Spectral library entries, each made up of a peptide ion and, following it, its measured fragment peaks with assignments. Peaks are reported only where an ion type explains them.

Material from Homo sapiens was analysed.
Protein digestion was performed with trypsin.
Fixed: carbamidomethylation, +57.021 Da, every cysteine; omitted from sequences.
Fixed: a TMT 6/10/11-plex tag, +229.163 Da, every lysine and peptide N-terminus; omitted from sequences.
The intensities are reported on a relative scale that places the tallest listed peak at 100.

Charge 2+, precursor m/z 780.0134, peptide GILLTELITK
230.171;100 "tag ion"
287.190;18 "b_1"
372.286;20 "a_2"
376.278;22 "y_1"
400.276;78 "b_2"
477.323;70 "y_2"
513.362;39 "b_3"
626.443;21 "b_4"
856.545;22 "b_6"
Est. probability: 99%